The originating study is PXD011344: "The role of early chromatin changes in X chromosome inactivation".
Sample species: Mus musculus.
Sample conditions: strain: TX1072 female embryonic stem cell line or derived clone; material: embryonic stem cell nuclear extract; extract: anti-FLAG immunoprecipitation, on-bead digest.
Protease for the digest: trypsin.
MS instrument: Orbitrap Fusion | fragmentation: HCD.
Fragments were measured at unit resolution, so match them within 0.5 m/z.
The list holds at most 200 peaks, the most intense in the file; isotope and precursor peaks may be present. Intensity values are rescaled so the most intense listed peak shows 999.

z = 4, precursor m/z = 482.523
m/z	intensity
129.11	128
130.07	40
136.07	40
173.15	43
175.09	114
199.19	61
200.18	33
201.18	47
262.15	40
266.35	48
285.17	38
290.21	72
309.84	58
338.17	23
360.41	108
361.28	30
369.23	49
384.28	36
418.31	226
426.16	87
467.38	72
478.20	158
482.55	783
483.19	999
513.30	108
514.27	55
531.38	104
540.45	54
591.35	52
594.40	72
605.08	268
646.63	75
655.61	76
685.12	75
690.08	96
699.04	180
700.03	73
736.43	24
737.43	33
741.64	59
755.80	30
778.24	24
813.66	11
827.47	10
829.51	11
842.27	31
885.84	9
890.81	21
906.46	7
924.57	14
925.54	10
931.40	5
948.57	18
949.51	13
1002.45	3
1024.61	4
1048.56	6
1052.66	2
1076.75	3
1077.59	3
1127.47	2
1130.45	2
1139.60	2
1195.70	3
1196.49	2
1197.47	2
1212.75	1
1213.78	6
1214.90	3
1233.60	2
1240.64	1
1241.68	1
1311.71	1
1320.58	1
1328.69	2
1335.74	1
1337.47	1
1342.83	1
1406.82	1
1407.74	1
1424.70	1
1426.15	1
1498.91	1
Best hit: RNLELPRLSETSIKDR [0.99]
PTMs: none
Elemental formula: C81H143N27O27
Explained intensity: 41%
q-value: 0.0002
Protein's organism: Mus musculus
Precursor neutral mass: 1926.063 Da
Order taken from the database: L5-R7, L8-S9
Matched peaks: 175.09 -> y1 | 290.21 -> y2 | 418.31 -> y3 | 531.38 -> y4 | 266.35 -> y4^2 | 309.84 -> y5^2 | 360.41 -> y6^2 | 1048.56 -> y9 | 885.84 -> y15^2 | 591.35 -> y15^3 | 136.07 -> b2^2 | 384.28 -> b3 | 513.30 -> b4 | 540.45 -> b9^2 | 605.08 -> b10^2 | 655.61 -> b11^2 | 699.04 -> b12^2 | 755.80 -> b13^2 | 646.63 -> b11-H2O^2 | 690.08 -> b12-H2O^2 | 129.11 -> a1 | 478.20 -> precursor-H2O^4